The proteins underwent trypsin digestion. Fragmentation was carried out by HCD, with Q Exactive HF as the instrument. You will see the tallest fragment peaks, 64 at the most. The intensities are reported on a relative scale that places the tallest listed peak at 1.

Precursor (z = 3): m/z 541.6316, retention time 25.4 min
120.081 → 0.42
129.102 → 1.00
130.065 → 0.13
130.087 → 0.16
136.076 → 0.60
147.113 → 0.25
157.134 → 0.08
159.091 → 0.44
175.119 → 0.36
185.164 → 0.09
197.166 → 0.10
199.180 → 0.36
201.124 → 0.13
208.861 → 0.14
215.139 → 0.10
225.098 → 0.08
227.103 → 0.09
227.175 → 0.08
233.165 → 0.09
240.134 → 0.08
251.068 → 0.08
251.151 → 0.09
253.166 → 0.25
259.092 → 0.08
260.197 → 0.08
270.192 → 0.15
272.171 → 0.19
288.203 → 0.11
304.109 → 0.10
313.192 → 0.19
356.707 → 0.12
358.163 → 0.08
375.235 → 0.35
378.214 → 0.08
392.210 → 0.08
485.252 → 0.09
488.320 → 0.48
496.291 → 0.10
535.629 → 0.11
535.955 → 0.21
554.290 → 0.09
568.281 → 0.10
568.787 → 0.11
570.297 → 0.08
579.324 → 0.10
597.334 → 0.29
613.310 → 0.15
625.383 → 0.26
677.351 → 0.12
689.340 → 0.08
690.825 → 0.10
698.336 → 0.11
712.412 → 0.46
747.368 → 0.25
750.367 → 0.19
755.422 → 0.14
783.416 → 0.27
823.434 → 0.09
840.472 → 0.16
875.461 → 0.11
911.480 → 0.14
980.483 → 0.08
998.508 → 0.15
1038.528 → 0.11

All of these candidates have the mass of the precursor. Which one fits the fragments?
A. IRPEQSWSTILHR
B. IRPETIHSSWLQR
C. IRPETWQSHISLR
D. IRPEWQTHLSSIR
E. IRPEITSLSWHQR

The answer is C.

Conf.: 99%
Peak labels: 175.119 is y1 | 288.203 is y2 | 375.235 is y3 | 488.320 is y4 | 625.383 is y5 | 313.192 is y5^2 | 712.412 is y6 | 356.707 is y6^2 | 840.472 is y7 | 677.351 is y11^2 | 270.192 is b2 | 496.291 is b4 | 597.334 is b5 | 783.416 is b6 | 392.210 is b6^2 | 911.480 is b7 | 998.508 is b8 | 568.281 is b9^2 | 823.434 is y7-NH3 | 253.166 is b2-NH3 | 240.134 is b4-NH3^2 | 579.324 is b5-H2O | 980.483 is b8-H2O | 755.422 is a6 | 535.629 is precursor-H2O^3 | 535.955 is precursor-NH3^3 | 201.124 is internal IS | 225.098 is internal SH | 227.103 is internal PE | 251.151 is internal HI | 159.091 is imm W | 568.787 is b9^2+i